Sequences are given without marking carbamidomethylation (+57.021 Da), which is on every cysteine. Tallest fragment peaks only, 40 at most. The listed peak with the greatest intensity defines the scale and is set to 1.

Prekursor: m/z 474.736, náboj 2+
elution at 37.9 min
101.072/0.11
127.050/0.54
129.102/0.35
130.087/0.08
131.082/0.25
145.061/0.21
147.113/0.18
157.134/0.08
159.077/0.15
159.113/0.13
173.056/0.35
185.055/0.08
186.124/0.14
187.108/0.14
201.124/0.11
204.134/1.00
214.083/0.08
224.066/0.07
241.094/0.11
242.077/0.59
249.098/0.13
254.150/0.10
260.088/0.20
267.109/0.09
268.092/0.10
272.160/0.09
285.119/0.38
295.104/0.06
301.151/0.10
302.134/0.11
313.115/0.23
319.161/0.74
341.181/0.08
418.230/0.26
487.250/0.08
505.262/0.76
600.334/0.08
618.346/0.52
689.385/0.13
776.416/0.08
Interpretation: GDSALSVDGK - 99%
PTMs: none
Elemental formula: C38H65N11O17
Monoisotopic mass: 947.4560 Da
Share of listed intensity explained: 78%
Neutral mass: 947.457 Da
Peak annotations:
* 129.102 = y1-H2O
* 130.087 = y1-NH3
* 131.082 = SA-CO internal
* 145.061 = a2
* 147.113 = y1
* 159.077 = SA internal
* 173.056 = b2
* 186.124 = y2-H2O
* 187.108 = y2-NH3
* 201.124 = LS internal
* 204.134 = y2
* 242.077 = b3-H2O
* 254.150 = SAL-H2O internal
* 260.088 = b3
* 272.160 = SAL internal
* 301.151 = y3-H2O
* 302.134 = y3-NH3
* 313.115 = b4-H2O
* 319.161 = y3
* 418.230 = y4
* 487.250 = y5-H2O
* 505.262 = y5
* 600.334 = y6-H2O
* 618.346 = y6
* 689.385 = y7
* 776.416 = y8

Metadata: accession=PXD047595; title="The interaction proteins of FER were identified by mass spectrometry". The sample was sourced from Arabidopsis thaliana. Conditions of this sample: genotype: FER-GFP transgenic; treatment: FER-GFP pull-down. Digest: trypsin. Data were collected with HCD fragmentation on Q Exactive Plus.